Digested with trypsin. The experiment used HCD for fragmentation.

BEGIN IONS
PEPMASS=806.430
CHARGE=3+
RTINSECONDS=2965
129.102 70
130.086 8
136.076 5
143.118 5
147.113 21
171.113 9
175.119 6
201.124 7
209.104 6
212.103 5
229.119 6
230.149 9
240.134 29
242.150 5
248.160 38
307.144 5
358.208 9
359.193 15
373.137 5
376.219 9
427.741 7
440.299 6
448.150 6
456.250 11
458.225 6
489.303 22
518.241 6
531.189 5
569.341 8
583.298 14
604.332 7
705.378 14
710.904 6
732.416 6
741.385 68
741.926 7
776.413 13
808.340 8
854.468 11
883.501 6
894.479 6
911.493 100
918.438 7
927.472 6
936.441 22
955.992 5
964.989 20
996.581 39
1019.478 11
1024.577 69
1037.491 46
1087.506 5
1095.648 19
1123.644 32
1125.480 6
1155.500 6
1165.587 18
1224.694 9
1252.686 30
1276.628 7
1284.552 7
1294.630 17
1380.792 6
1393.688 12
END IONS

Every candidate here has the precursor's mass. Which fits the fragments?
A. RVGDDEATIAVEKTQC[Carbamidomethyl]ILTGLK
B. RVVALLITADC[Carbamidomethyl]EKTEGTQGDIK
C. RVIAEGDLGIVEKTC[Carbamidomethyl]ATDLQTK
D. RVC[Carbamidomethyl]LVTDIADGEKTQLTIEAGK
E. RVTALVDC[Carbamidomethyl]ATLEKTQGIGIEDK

C, which is RVIAEGDLGIVEKTC[Carbamidomethyl]ATDLQTK. Ion matches (b and y): 1 for A, 1 for B, 25 for C, 1 for D and 1 for E.

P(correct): 0.99
Ion assignments: y1-H2O (129.102) | y1-NH3 (130.086) | int. LG-CO (143.118) | y1 (147.113) | int. LG (171.113) | int. DL-CO (201.124) | int. DL (229.119) | y2-H2O (230.149) | int. LQ (242.150) | y2 (248.160) | y3-H2O (358.208) | y3-NH3 (359.193) | int. AEGD (373.137) | y3 (376.219) | b8^2 (427.741) | b4 (440.299) | int. C[Carbamidomethyl]ATD (448.150) | b9^2 (456.250) | int. TDLQ (458.225) | y4 (489.303) | b5 (569.341) | y10^2 (583.298) | y5 (604.332) | y6 (705.378) | b14-H2O^2 (732.416) | b7 (741.385) | y7 (776.413) | b8 (854.468) | a9 (883.501) | b9 (911.493) | y8-H2O (918.438) | y8 (936.441) | b18-H2O^2 (955.992) | b18^2 (964.989) | a10 (996.581) | y9-H2O (1019.478) | b10 (1024.577) | y9 (1037.491) | a11 (1095.648) | b11 (1123.644) | y10 (1165.587) | a12 (1224.694) | b12 (1252.686) | y11-H2O (1276.628) | y11 (1294.630) | b13 (1380.792) | y12 (1393.688)